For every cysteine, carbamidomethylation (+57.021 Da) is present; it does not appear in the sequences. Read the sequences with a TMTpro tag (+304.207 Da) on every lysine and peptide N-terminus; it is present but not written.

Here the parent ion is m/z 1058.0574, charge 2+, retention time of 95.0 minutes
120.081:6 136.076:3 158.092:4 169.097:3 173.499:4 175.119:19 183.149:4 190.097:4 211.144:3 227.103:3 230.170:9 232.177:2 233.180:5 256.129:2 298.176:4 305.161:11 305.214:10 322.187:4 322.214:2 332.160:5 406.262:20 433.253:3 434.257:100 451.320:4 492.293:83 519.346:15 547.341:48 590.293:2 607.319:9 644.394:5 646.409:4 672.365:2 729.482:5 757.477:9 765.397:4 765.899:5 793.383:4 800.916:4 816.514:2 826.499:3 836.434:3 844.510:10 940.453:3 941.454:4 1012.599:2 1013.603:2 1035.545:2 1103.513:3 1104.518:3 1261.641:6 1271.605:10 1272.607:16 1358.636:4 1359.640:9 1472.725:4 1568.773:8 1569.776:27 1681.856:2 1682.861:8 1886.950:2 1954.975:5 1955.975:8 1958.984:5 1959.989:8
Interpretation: ELPLSPAYFGEDGIFR
Est. probability: 99%
Modifications: only the fixed ones
Formula: C93[13C]7H148N20[15N]2O28
Error: -0.3 ppm
Matched intensity: 73%
Bond coverage: 12 of 15
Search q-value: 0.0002
Stretches of unproven order: P6-A7, G10-E11, G13-I14
Fragment matches:
120.081 6 immonium F
136.076 3 immonium Y
158.092 4 y1-NH3
169.097 3 int PA
173.499 4 none
175.119 19 y1
183.149 4 int LP-CO
190.097 4 none
211.144 3 int LP
227.103 3 none
230.170 9 none
232.177 2 none
233.180 5 none
256.129 2 int SPA
298.176 4 int PLS
305.161 11 y2-NH3
305.214 10 tag ion
322.187 4 y2
322.214 2 none
332.160 5 int PAY
406.262 20 a1
433.253 3 none
434.257 100 b1
451.320 4 none
492.293 83 y4
519.346 15 a2
547.341 48 b2
590.293 2 y5-NH3
607.319 9 y5
644.394 5 b3
646.409 4 none
672.365 2 none
729.482 5 a4
757.477 9 b4
765.397 4 none
765.899 5 none
793.383 4 y7
800.916 4 none
816.514 2 a5
826.499 3 b5-H2O
836.434 3 none
844.510 10 b5
940.453 3 y8
941.454 4 none
1012.599 2 b7
1013.603 2 b7 M+1
1035.545 2 none
1103.513 3 y9
1104.518 3 y9 M+1
1261.641 6 none
1271.605 10 y11
1272.607 16 none
1358.636 4 y12
1359.640 9 none
1472.725 4 none
1568.773 8 y14
1569.776 27 none
1681.856 2 y15
1682.861 8 none
1886.950 2 none
1954.975 5 none
1955.975 8 none
1958.984 5 none
1959.989 8 none

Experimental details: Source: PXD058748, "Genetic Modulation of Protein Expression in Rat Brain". The sample material stems from Rattus norvegicus. Recorded for this sample: material: whole brain. Proteins were digested with trypsin. Instrument = Orbitrap Fusion; fragmentation = HCD.